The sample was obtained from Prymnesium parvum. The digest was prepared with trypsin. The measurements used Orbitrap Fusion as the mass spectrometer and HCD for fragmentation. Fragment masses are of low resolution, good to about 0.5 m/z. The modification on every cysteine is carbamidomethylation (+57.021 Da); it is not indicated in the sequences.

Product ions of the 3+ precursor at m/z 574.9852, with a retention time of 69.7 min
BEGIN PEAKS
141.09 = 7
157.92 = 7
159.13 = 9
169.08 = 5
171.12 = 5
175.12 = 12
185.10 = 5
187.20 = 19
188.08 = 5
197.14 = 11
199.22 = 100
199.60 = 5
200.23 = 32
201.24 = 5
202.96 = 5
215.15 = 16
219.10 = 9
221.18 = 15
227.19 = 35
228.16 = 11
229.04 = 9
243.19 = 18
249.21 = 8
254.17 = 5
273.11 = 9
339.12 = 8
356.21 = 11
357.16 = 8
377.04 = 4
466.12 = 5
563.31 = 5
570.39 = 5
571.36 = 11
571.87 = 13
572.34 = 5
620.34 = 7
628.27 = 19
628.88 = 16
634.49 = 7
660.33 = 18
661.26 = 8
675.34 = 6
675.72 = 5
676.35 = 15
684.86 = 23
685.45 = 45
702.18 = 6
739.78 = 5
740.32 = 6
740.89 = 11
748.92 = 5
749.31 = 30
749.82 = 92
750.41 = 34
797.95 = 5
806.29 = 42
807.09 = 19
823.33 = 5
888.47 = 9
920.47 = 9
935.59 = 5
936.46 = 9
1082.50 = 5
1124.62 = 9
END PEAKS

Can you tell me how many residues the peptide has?
It contains 15 residues.

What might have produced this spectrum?
1. LLELNPRPDISTQAR [near certain]

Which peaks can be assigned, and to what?
y1 at 175.12, a2 at 199.22, b2 at 227.19, b3 at 356.21, y11(2+) at 628.27, y12(2+) at 684.86, y13(2+) at 749.31

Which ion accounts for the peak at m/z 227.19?
mz=227.19; ion=b2; description=the first 2 residues (LL), charge 1+

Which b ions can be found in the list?
b2 and b3.

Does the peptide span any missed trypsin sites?
Missed cleavages: none.

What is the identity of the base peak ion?
The peak at m/z 199.22 is a2: the first 2 residues (LL), charge 1+, minus CO.